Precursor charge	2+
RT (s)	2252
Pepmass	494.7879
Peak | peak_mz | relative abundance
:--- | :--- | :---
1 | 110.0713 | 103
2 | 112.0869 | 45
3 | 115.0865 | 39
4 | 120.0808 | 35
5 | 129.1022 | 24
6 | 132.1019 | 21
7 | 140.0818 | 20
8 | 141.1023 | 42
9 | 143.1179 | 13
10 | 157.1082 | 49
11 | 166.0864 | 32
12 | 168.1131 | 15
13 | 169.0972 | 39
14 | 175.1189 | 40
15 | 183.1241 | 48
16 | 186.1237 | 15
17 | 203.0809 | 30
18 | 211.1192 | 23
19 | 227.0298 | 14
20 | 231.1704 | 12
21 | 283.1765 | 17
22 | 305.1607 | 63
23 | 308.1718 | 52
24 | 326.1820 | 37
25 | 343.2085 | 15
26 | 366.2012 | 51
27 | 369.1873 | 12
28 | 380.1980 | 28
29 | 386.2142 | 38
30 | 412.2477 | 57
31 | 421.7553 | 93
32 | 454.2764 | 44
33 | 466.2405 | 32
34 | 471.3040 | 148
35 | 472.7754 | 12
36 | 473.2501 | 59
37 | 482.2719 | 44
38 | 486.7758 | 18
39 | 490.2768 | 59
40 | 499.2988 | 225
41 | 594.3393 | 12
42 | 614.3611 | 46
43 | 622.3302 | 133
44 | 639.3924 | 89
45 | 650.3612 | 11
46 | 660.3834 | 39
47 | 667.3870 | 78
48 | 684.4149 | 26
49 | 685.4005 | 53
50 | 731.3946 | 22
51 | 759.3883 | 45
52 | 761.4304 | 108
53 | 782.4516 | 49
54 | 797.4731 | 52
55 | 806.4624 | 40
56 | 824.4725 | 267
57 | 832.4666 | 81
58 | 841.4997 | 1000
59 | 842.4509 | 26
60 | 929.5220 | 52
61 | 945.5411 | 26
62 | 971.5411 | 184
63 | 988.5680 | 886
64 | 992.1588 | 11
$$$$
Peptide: RATGIPARF - 99%
Molecular formula: C44H73N15O11
Precursor mass error: -0.2 ppm
Bond coverage: 7 of 8
Observed mass: 987.561 Da
Stretches of unproven order: P6-A7
Ion assignments: 988.57 [prec], 499.30 [b5], 471.30 [a5], 761.43 [y7], 639.39 [a7], 832.47 [y8], 667.39 [b7], 305.16 [y2-NH3], 473.25 [y4-NH3], 490.28 [y4], 412.25 [b8 2+], 112.09 [imm(R-NH3)], 482.27 [b5-NH3], 806.46 [b8-NH3], 660.38 [y6], 386.21 [b4], 120.08 [imm(F)], 166.09 [y1], 211.12 [b2-NH3], 369.19 [b4-NH3], 650.36 [b7-NH3]

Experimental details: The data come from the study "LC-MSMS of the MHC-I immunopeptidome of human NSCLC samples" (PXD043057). The sample analysed here came from Homo sapiens. Sample details: material: lung tumor tissue; clinical group: non-small cell lung carcinoma; extract: MHC class I immunoprecipitation (W6/32), eluted peptides. Digestion enzyme: none used. Data were collected on orbitrap.